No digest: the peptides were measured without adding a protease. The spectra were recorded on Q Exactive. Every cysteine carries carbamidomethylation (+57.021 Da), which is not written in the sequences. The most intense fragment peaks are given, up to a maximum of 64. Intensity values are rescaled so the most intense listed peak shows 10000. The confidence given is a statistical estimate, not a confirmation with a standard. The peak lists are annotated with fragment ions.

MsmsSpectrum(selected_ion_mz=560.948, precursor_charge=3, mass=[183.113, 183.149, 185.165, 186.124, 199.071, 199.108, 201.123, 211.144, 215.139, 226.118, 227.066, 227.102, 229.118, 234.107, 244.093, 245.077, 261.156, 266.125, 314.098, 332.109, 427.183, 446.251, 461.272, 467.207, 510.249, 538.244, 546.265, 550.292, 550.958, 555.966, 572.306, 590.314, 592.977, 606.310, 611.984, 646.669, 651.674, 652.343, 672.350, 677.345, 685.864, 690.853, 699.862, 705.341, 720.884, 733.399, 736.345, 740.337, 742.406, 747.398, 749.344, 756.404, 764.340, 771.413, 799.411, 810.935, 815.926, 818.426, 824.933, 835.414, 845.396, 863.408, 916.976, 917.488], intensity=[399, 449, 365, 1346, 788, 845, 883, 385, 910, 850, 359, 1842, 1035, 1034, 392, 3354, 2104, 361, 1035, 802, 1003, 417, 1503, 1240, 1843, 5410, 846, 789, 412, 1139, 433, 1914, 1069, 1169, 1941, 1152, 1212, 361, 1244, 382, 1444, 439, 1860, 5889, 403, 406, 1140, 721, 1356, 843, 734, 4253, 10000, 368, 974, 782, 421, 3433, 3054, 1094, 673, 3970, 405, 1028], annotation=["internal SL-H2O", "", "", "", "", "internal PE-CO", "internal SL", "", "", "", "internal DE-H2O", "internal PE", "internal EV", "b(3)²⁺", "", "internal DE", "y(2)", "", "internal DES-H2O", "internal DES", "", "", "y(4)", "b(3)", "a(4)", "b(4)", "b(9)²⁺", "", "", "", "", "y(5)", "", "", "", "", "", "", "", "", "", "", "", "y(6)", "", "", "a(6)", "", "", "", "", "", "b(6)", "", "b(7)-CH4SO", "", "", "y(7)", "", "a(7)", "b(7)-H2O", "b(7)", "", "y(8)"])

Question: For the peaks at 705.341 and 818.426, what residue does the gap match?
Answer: The distance between the peaks is 113.085, which fits the residue mass of leucine or isoleucine (L/I), 113.084.

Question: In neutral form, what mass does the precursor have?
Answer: Evaluating 3 × (m/z − 1.00728) gives 1679.822 Da.

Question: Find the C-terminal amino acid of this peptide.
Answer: It is lysine (K).

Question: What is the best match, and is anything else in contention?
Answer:
- RYM[Oxidation]APEVLDESLNK (99%)

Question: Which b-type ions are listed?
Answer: b3, b4, b6, b7 and b9.